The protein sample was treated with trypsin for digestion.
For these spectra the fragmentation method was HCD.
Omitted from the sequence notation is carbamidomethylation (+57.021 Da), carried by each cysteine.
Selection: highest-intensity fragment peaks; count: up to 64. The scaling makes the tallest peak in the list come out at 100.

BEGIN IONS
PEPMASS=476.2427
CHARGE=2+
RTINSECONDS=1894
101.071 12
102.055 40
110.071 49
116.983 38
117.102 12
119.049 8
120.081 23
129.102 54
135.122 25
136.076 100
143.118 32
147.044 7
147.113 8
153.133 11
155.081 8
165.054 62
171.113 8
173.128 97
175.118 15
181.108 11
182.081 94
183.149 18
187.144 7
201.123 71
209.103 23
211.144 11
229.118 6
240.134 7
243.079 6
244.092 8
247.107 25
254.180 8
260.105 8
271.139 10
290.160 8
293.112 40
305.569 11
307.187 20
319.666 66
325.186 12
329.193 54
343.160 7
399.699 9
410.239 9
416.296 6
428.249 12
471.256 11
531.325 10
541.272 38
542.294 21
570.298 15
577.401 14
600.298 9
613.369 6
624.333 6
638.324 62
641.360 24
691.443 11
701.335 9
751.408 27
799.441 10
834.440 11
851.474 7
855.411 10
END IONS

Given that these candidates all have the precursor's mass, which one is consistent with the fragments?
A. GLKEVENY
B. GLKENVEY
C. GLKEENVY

Answer B: GLKENVEY. Matched b and y ion counts: 3 for A, 5 for B and 3 for C.

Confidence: 0.98
Assignments:
102.055 → imm. E
136.076 → imm. Y
143.118 → a2
171.113 → b2
182.081 → y1
293.112 → y2-H2O
343.160 → int. ENV
410.239 → b4-H2O
428.249 → b4
471.256 → int. KENV
542.294 → b5
613.369 → a6
624.333 → b6-NH3
641.360 → b6